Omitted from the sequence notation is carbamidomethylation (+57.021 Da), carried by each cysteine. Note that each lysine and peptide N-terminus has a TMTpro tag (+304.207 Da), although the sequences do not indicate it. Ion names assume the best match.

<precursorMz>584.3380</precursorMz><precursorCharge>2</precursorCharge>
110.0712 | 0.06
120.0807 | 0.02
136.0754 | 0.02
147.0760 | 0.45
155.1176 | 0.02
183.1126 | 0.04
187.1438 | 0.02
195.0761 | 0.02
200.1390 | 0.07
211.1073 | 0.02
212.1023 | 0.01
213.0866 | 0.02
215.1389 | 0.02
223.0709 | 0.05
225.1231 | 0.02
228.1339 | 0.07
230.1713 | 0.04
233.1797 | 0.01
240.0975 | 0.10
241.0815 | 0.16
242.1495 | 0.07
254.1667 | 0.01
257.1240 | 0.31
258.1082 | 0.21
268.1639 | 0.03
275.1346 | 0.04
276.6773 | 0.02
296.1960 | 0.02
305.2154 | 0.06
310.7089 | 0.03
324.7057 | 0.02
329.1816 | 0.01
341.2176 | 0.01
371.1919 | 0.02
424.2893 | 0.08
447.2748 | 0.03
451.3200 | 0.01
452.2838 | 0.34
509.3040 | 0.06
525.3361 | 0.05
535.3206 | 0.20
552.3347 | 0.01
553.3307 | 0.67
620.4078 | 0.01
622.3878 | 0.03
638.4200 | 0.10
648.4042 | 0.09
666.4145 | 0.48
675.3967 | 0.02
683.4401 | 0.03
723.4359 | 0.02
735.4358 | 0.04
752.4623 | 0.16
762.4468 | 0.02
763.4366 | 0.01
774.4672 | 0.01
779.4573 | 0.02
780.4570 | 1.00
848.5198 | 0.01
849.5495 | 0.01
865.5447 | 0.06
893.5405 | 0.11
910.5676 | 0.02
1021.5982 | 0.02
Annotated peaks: y1 147.0760; y2 275.1346; b1 452.2838; b2 553.3307; b3 666.4145; b4 780.4570; b5 893.5405; b6 1021.5982; y2-18 257.1240; y2-17 258.1082; y3-17 371.1919; b2-18 535.3206; b3-18 648.4042; b4-18 762.4468; b4-17 763.4366; a1 424.2893; a2 525.3361; a3 638.4200; a4 752.4623; a5 865.5447; int. TL-28 187.1438; int. LN-28 200.1390; int. TL 215.1389; int. LN 228.1339; int. LQ 242.1495; int. TLN 329.1816; int. LNL 341.2176; immonium F 120.0807; intact tag 305.2154
Candidates:
1. FTLNLQQ, 0.99
Mods: only the fixed ones | Molecular formula: C47[13C]7H87N11[15N]2O15 | Explained intensity: 82% | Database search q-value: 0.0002

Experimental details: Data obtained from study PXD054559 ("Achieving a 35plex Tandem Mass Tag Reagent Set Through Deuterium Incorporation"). Sample source (organism): Homo sapiens. The sample: material: cells. The protease here was trypsin. MS/MS fragmentation: HCD.